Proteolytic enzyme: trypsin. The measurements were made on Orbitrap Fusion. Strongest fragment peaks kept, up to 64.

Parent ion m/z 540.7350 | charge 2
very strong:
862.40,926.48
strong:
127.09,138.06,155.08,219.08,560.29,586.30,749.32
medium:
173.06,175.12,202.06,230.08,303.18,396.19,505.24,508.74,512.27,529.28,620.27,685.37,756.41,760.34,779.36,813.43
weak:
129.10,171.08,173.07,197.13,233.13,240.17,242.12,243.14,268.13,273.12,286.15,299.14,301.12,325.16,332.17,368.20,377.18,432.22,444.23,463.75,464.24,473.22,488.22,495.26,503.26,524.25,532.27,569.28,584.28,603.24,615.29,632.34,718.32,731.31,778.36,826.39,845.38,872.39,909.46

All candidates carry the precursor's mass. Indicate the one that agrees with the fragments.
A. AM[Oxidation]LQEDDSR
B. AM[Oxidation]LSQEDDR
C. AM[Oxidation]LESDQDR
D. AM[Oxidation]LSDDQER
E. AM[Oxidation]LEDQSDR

Answer: E (AM[Oxidation]LEDQSDR). Compare the matched b and y ions: 6 for A, 5 for B, 6 for C, 6 for D and 8 for E.

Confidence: very strong
Matched peaks: 155.08 b2-CH4SO+; 175.12 y1+; 219.08 b2+; 273.12 y2-NH3+; 332.17 b3+; 377.18 y3+; 488.22 y4-NH3+; 505.24 y4+; 508.74 parent-CH4SO++; 603.24 y5-NH3+; 620.27 y5+; 731.31 y6-H2O+; 749.32 y6+; 845.38 y7-NH3+; 862.40 y7+